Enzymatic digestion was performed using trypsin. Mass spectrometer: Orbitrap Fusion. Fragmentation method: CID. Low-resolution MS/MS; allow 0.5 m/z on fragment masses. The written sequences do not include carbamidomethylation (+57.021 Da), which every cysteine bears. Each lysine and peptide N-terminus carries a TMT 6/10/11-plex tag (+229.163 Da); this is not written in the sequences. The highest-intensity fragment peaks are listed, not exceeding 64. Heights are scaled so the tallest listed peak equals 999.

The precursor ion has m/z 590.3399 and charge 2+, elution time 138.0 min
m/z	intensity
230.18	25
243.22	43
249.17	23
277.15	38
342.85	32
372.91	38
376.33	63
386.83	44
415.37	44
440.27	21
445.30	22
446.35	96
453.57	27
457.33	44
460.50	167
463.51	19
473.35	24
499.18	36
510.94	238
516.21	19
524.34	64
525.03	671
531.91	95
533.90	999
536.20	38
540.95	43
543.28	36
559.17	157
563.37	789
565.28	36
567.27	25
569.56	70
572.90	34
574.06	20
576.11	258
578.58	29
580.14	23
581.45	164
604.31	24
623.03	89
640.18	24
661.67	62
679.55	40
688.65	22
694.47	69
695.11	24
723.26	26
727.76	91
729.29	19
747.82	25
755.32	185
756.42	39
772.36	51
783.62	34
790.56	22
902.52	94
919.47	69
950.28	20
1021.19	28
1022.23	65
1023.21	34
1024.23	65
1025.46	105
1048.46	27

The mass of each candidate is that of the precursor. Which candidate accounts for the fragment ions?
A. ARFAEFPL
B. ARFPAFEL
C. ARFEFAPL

ARFPAFEL, labeled B. Looking at matched b and y ions, we get 8 for A, 11 for B and 7 for C.

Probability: 98%
Fragment assignments: b2 at 457.33; b6(2+) at 460.50; b7(2+) at 525.03; y5 at 576.11; prec-H2O(2+) at 581.45; b3 at 604.31; y6 at 723.26; b5-NH3 at 755.32; b5-NH3 isotope at 756.42; b5 at 772.36; b6-NH3 at 902.52; b6 at 919.47; b7 at 1048.46